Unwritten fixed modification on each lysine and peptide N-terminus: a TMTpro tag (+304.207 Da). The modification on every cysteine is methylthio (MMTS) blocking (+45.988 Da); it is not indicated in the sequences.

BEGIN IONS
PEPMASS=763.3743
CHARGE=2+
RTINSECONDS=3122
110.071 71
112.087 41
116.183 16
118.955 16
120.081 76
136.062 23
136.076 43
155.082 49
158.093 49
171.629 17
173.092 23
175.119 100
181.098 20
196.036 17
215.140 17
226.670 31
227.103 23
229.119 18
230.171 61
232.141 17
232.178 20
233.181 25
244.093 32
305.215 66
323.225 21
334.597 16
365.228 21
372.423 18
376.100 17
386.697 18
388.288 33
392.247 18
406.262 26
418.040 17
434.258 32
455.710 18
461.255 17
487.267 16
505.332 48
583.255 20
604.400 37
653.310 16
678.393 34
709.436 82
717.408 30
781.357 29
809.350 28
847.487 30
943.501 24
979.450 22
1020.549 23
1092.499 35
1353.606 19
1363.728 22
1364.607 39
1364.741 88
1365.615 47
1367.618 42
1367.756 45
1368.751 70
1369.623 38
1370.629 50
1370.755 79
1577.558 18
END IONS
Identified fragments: 175.119: y1, 232.141: y2, 717.408: y7, 943.501: y9, 1092.499: y10, 434.258: b1, 583.255: b2, 809.350: b4, 979.450: b6, 158.093: y1-NH3, 406.262: a1, 781.357: a4, 376.100: int(CPE), 112.087: Imm-R-NH3, 120.081: Imm-F, 305.215: whole tag
Proposed sequence: ECPEIGPFAGR
P(correct): 99%
Formula: C60[13C]7H105N15[15N]2O19S2
Monoisotopic mass: 1524.7390 Da
Mass error: -3.2 ppm
Explained intensity: 28%
Bond coverage: 6 of 10
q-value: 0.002
Source protein: Biorientation of chromosomes in cell division protein 1-like 1 (BOD1L1, Q8NFC6)
Location: 2437-2447
Protein's organism: Homo sapiens
Measured neutral mass: 1524.734 Da
Order not shown by the fragments: P3-E4, I5-G6, P7-A9

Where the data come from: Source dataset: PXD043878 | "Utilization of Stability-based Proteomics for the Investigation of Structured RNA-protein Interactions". The material is from Homo sapiens. LNCaP nuclear lysates treated with RNA ligands; SPROX, TPP or triple helix pulldown; iFASP digestion, TMT 16-plex labelling, offline C18 cleanup; LC-MS/MS on Orbitrap Exploris 480. The sample: strain: LNCaP; material: nuclear lysate. The digest was prepared with trypsin. The spectra come from Orbitrap Exploris 480, and fragmentation was by HCD.